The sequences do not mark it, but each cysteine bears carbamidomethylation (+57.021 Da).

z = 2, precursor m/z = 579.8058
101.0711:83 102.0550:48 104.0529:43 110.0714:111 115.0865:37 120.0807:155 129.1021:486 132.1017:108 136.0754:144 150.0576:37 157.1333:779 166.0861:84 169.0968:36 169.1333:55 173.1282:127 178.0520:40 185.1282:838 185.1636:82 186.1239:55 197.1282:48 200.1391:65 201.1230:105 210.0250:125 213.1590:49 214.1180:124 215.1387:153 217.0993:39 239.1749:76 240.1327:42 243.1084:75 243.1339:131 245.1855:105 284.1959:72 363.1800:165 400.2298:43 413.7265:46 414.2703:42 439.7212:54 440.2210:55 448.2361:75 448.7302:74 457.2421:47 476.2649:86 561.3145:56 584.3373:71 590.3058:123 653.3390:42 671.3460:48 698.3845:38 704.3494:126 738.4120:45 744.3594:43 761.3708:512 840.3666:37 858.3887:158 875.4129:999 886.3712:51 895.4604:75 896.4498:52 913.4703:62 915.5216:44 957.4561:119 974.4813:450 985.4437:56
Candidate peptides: {"ALVNGNNIRGM": "confident"}
Chemical formula: C47H83N17O15S
Calculated monoisotopic mass: 1157.5975 Da
Error: -0.4 ppm
Matched intensity: 57%
Bond coverage: 8 of 10
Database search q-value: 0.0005
Protein's organism: Homo sapiens
Cleavage: one end was not made by the enzyme
Labelled peaks: {"104.0529": "Imm-M", "150.0576": "y1", "157.1333": "a2", "185.1282": "b2", "185.1636": "int. LV-CO", "186.1239": "int. VN-CO", "213.1590": "int. LV", "214.1180": "int. VN", "284.1959": "b3", "363.1800": "y3", "476.2649": "y4", "590.3058": "y5", "704.3494": "y6", "761.3708": "y7", "858.3887": "y8-NH3", "875.4129": "y8", "957.4561": "y9-NH3", "974.4813": "y9"}

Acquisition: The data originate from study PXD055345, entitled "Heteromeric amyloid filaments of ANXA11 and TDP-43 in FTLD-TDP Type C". Source organism: Homo sapiens. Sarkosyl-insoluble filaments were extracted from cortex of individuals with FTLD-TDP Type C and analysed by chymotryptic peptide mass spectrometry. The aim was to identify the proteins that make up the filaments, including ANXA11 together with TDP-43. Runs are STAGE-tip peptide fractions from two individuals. Sample conditions: material: prefrontal cortex, sarkosyl-insoluble filament extract; clinical group: FTLD-TDP type C; extract: sarkosyl-insoluble, chymotrypsin digest; fraction: 3. Digested with chymotrypsin. Setup: Q Exactive Plus, HCD.